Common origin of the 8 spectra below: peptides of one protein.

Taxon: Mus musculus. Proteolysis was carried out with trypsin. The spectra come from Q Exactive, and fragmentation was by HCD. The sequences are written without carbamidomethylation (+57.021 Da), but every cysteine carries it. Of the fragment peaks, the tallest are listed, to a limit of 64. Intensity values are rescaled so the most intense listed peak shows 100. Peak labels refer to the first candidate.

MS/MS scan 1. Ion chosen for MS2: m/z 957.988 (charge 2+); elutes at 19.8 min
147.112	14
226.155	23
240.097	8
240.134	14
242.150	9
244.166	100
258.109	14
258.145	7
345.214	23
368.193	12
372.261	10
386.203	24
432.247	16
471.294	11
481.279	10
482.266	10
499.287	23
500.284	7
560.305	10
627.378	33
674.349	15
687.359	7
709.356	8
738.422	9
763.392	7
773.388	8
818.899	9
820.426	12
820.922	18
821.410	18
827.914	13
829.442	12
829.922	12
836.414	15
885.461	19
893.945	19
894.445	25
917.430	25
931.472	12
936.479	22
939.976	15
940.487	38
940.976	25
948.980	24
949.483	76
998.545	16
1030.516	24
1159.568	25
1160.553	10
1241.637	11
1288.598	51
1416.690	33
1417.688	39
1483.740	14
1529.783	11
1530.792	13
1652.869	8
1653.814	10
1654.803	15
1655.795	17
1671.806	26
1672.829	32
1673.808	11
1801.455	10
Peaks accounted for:
| m/z | ion |
|---|---|
| 147.112 | y1 +K |
| 244.166 | y2 +P |
| 345.214 | y3 +T |
| 432.247 | y4 +S |
| 560.305 | y5 +Q |
| 674.349 | y6 +N |
| 917.430 | y8 +NE |
| 1030.516 | y9 +L |
| 1159.568 | y10 +E |
| 1288.598 | y11 +E |
| 1416.690 | y12 +K |
| 1529.783 | y13 +L |
| 893.945 | y15(2+) +EQ |
| 258.145 | b2 +KE |
| 386.203 | b3 +Q |
| 499.287 | b4 +L |
| 627.378 | b5 +K |
| 885.461 | b7 +EE |
| 998.545 | b8 +L |
| 1241.637 | b10 +NE |
| 1483.740 | b12 +NQ |
| 1671.806 | b14 +ST |
| 836.414 | b14(2+) |
| 226.155 | y2-18 |
| 820.426 | y14-18(2+) |
| 240.134 | b2-18 |
| 368.193 | b3-18 |
| 481.279 | b4-18 |
| 482.266 | b4-17 |
| 738.422 | b6-18 |
| 1653.814 | b14-18 |
| 1654.803 | b14-17 |
| 471.294 | a4 |
| 948.980 | p-18(2+) |
| 949.483 | p-17(2+) |
| 240.097 | int EQ-18 |
| 242.150 | int QL |
| 258.109 | int EQ |
| 820.922 | y14-18(2+) 13C |
| 894.445 | y15(2+) 13C |
| 1417.688 | y12 13C |
| 1530.792 | y13 13C |
| 1655.795 | b14-17 13C |
Candidates: {"KEQLKEELNENQSTPK": "99%"}

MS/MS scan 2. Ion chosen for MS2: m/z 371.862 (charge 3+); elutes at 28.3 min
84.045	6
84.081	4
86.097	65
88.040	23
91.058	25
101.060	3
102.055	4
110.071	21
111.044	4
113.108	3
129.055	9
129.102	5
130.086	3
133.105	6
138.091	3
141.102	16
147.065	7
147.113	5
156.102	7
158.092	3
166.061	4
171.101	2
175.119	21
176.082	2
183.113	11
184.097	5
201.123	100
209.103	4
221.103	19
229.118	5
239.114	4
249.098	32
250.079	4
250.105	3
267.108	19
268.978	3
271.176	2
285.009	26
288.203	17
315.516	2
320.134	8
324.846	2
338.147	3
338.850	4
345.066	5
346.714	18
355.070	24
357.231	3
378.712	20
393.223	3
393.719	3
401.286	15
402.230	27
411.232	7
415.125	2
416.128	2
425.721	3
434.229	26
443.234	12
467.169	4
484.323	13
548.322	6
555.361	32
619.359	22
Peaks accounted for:
| m/z | ion |
|---|---|
| 175.119 | y1 +R |
| 288.203 | y2 +L |
| 401.286 | y3 +L |
| 548.322 | y4 +M[Oxidation] |
| 619.359 | y5 +A |
| 378.712 | y6(2+) +H |
| 443.234 | y7(2+) +E |
| 229.118 | b2 +DL |
| 158.092 | y1-17 |
| 271.176 | y2-17 |
| 484.323 | y4-64 |
| 555.361 | y5-64 |
| 346.714 | y6-64(2+) |
| 411.232 | y7-64(2+) |
| 434.229 | y7-18(2+) |
| 88.040 | a1 |
| 201.123 | a2 |
| 209.103 | int HA |
| 239.114 | int EH-28 |
| 249.098 | int EH-18 |
| 267.108 | int EH |
| 320.134 | int EHA-18 |
| 338.147 | int EHA |
| 84.045 | imm E-18 |
| 86.097 | imm L/I |
| 102.055 | imm E |
| 110.071 | imm H |
Candidates: {"DLEHAM[Oxidation]LLR": "99%"}

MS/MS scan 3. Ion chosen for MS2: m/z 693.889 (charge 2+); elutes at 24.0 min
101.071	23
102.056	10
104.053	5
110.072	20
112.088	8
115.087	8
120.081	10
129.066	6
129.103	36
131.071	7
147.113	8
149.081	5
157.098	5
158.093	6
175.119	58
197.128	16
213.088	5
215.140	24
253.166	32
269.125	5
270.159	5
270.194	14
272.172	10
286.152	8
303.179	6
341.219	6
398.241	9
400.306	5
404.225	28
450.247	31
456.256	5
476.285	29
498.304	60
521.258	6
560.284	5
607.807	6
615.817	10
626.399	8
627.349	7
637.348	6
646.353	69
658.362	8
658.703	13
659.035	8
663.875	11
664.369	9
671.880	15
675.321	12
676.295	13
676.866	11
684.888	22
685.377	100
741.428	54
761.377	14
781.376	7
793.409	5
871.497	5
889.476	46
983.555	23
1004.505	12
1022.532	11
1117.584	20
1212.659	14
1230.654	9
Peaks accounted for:
| m/z | ion |
|---|---|
| 175.119 | y1 +R |
| 303.179 | y2 +Q |
| 404.225 | y3 +T |
| 646.353 | y5 +LE |
| 761.377 | y6 +D |
| 889.476 | y7 +K |
| 1004.505 | y8 +D |
| 1117.584 | y9 +L |
| 637.348 | y10(2+) +R |
| 270.194 | b2 +LR |
| 498.304 | b4 +LD |
| 626.399 | b5 +K |
| 741.428 | b6 +D |
| 983.555 | b8 +LE |
| 1212.659 | b10 +TQ |
| 158.093 | y1-17 |
| 286.152 | y2-17 |
| 253.166 | b2-17 |
| 684.888 | p-18(2+) |
| 685.377 | p-17(2+) |
| 101.071 | imm Q |
| 102.056 | imm E |
| 112.088 | imm R-17 |
Candidates: {"LRLDKDLETQR": "99%"}

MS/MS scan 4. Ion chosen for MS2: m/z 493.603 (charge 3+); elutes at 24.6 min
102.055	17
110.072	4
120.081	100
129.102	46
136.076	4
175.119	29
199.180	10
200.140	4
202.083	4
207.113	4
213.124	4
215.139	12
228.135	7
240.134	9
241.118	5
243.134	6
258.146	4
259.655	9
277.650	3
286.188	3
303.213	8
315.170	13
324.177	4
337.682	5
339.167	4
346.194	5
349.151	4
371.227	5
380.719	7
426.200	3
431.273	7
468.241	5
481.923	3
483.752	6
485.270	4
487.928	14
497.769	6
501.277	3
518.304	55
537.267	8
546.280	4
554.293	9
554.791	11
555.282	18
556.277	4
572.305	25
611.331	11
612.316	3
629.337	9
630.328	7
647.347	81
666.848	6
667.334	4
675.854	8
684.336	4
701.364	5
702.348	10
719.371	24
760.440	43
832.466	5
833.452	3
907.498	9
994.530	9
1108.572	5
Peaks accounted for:
| m/z | ion |
|---|---|
| 175.119 | y1 +R |
| 303.213 | y2 +K |
| 431.273 | y3 +Q |
| 518.304 | y4 +S |
| 259.655 | y4(2+) |
| 647.347 | y5 +E |
| 324.177 | y5(2+) |
| 380.719 | y6(2+) +L |
| 907.498 | y7 +F |
| 994.530 | y8 +S |
| 497.769 | y8(2+) |
| 1108.572 | y9 +N |
| 554.791 | y9(2+) |
| 611.331 | y10(2+) +L |
| 675.854 | y11(2+) +E |
| 258.146 | b2 +KE |
| 371.227 | b3 +L |
| 485.270 | b4 +N |
| 572.305 | b5 +S |
| 719.371 | b6 +F |
| 286.188 | y2-17 |
| 501.277 | y4-17 |
| 629.337 | y5-18 |
| 315.170 | y5-18(2+) |
| 546.280 | y9-17(2+) |
| 666.848 | y11-18(2+) |
| 667.334 | y11-17(2+) |
| 240.134 | b2-18 |
| 241.118 | b2-17 |
| 468.241 | b4-17 |
| 554.293 | b5-18 |
| 555.282 | b5-17 |
| 277.650 | b5-18(2+) |
| 701.364 | b6-18 |
| 702.348 | b6-17 |
| 487.928 | p-17(3+) |
| 200.140 | int LN-28 |
| 202.083 | int NS |
| 215.139 | int EL-28 |
| 228.135 | int LN |
| 243.134 | int EL |
| 349.151 | int NSF |
| 102.055 | imm E |
| 120.081 | imm F |
Candidates: {"KELNSFLESQKR": "99%"}

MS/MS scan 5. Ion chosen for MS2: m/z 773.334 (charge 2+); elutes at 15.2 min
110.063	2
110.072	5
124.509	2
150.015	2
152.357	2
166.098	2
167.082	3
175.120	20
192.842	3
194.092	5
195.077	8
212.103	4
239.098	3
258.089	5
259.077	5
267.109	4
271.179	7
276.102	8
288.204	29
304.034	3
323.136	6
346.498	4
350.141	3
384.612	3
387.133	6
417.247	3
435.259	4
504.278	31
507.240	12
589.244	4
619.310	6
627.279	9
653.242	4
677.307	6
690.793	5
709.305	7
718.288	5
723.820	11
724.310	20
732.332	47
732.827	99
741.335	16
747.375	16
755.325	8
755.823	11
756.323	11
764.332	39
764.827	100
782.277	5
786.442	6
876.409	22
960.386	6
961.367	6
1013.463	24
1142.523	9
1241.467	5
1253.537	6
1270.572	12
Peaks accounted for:
| m/z | ion |
|---|---|
| 175.120 | y1 +R |
| 288.204 | y2 +L |
| 417.247 | y3 +E |
| 504.278 | y4 +S |
| 619.310 | y5 +D |
| 747.375 | y6 +Q |
| 876.409 | y7 +E |
| 1013.463 | y8 +H |
| 507.240 | y8(2+) |
| 1142.523 | y9 +E |
| 1270.572 | y10 +Q |
| 709.305 | y11(2+) +M[Oxidation] |
| 276.102 | b2 +QM[Oxidation] |
| 271.179 | y2-17 |
| 1253.537 | y10-17 |
| 627.279 | y10-17(2+) |
| 677.307 | y11-64(2+) |
| 212.103 | b2-64 |
| 258.089 | b2-18 |
| 259.077 | b2-17 |
| 387.133 | b3-17 |
| 653.242 | b5-17 |
| 782.277 | b6-17 |
| 741.335 | p-64(2+) |
| 764.332 | p-18(2+) |
| 764.827 | p-17(2+) |
| 267.109 | int EH |
| 110.072 | imm H |
Candidates: {"QM[Oxidation]QEHEQDSELR": "99%"}

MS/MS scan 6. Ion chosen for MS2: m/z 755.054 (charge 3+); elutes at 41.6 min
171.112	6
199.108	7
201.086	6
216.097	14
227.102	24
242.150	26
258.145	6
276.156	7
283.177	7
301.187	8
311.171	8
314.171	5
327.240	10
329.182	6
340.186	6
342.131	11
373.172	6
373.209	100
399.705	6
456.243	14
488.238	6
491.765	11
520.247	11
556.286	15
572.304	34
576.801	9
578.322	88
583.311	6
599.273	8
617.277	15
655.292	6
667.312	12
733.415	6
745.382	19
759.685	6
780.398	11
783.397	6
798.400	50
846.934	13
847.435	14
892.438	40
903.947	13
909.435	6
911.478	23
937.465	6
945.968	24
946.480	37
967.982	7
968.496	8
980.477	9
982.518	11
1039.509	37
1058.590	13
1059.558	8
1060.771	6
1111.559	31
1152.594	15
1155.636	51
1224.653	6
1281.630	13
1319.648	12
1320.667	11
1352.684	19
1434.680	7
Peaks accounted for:
| m/z | ion |
|---|---|
| 276.156 | y2 +EK |
| 373.209 | y3 +P |
| 488.238 | y4 +D |
| 617.277 | y5 +E |
| 745.382 | y6 +K |
| 892.438 | y7 +F |
| 1039.509 | y8 +F |
| 1152.594 | y9 +L |
| 576.801 | y9(2+) |
| 1281.630 | y10 +E |
| 1352.684 | y11 +A |
| 903.947 | y15(2+) |
| 967.982 | y16(2+) +K |
| 216.097 | b3 +AGS |
| 329.182 | b4 +L |
| 572.304 | b6 +KD |
| 798.400 | b8 +PE |
| 399.705 | b8(2+) |
| 911.478 | b9 +I |
| 456.243 | b9(2+) |
| 982.518 | b10 +A |
| 491.765 | b10(2+) |
| 1111.559 | b11 +E |
| 556.286 | b11(2+) |
| 1224.653 | b12 +L |
| 945.968 | b17(2+) |
| 258.145 | y2-18 |
| 599.273 | y5-18 |
| 311.171 | b4-18 |
| 780.398 | b8-18 |
| 937.465 | b17-17(2+) |
| 301.187 | a4 |
| 199.108 | int PE-28 |
| 201.086 | int AE |
| 227.102 | int PE |
| 314.171 | int EIA |
| 340.186 | int PEI |
| 342.131 | int DPE |
| 373.172 | int KED |
Candidates: {"AGSLKDPEIAELFFKEDPEK": "99%"}

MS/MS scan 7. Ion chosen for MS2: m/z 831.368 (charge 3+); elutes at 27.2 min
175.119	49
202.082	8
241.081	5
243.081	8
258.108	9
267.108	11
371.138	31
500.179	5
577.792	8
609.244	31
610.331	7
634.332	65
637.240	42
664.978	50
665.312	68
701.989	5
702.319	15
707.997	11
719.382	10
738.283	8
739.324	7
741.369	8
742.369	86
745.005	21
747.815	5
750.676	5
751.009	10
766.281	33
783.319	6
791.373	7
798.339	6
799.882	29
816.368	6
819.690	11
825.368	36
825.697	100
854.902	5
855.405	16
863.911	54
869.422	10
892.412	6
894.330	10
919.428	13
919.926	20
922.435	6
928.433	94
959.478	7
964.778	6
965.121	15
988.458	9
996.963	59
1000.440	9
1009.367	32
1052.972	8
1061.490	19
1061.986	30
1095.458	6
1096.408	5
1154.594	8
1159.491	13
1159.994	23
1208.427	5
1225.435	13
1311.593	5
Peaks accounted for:
| m/z | ion |
|---|---|
| 175.119 | y1 +R |
| 610.331 | y5 |
| 741.369 | y6 +M |
| 869.422 | y7 +Q |
| 577.792 | y9(2+) +RE |
| 634.332 | y10(2+) +L |
| 742.369 | y12(2+) +SE |
| 799.882 | y13(2+) +D |
| 863.911 | y14(2+) +Q |
| 928.433 | y15(2+) +E |
| 996.963 | y16(2+) +H |
| 1061.490 | y17(2+) +E |
| 750.676 | y18(3+) +Q |
| 243.081 | b2 +[Gln->pyro-Glu]-QM |
| 371.138 | b3 +Q |
| 500.179 | b4 +E |
| 637.240 | b5 +H |
| 766.281 | b6 +E |
| 894.330 | b7 +Q |
| 1009.367 | b8 +D |
| 1096.408 | b9 +S |
| 1225.435 | b10 +E |
| 747.815 | b12(2+) +LR |
| 1095.458 | b18(2+) |
| 1159.491 | b19(2+) +K |
| 791.373 | y13-17(2+) |
| 854.902 | y14-18(2+) |
| 855.405 | y14-17(2+) |
| 919.428 | y15-18(2+) |
| 919.926 | y15-17(2+) |
| 988.458 | y16-17(2+) |
| 1052.972 | y17-17(2+) |
| 1208.427 | b10-17 |
| 609.244 | a5 |
| 738.283 | a6 |
| 825.368 | p-18(3+) |
| 825.697 | p-17(3+) |
| 258.108 | int QE |
| 267.108 | int EH |
| 751.009 | y18(3+) 13C |
| 1061.986 | y17(2+) 13C |
| 1159.994 | b19(2+) 13C |
Candidates: {"[Gln->pyro-Glu]-QMQEHEQDSELREQMSGYKR": "99%"}

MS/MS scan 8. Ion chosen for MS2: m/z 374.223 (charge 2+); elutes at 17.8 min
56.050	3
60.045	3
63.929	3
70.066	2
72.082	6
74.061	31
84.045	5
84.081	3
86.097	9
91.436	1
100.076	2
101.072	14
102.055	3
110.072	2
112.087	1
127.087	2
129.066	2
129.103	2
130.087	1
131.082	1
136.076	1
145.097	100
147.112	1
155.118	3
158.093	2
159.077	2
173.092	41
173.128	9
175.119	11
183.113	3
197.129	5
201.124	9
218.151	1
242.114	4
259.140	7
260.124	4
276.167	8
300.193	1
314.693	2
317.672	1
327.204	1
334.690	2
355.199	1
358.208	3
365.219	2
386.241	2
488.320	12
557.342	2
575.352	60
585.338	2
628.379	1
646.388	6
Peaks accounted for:
| m/z | ion |
|---|---|
| 175.119 | y1 +R |
| 276.167 | y2 +T |
| 488.320 | y4 +LV |
| 575.352 | y5 +S |
| 646.388 | y6 +A |
| 173.092 | b2 +TA |
| 260.124 | b3 +S |
| 158.093 | y1-17 |
| 259.140 | y2-17 |
| 358.208 | y3-17 |
| 557.342 | y5-18 |
| 628.379 | y6-18 |
| 314.693 | y6-18(2+) |
| 242.114 | b3-18 |
| 355.199 | b4-18 |
| 74.061 | a1 |
| 145.097 | a2 |
| 365.219 | p-18(2+) |
| 131.082 | int AS-28 |
| 159.077 | int AS |
| 173.128 | int SL-28 |
| 183.113 | int SL-18 |
| 201.124 | int SL |
| 300.193 | int SLV |
| 60.045 | imm S |
| 72.082 | imm V |
| 86.097 | imm L/I |
| 112.087 | imm R-17 |
Candidates: {"TASLVTR": "98%"}

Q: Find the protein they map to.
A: Serine/threonine-protein kinase TAO1 (Taok1, Q5F2E8).

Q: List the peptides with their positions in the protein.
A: AGSLKDPEIAELFFKEDPEK (7-26), TASLVTR (443-449), QMQEHEQDSELR (450-461), QMQEHEQDSELREQMSGYKR (450-469), LRLDKDLETQR (494-504), KELNSFLESQKR (546-557), KEQLKEELNENQSTPK (563-578), DLEHAMLLR (646-654).

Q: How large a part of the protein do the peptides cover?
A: Residues covered: 95; residues in the protein: 1001; coverage: 9%.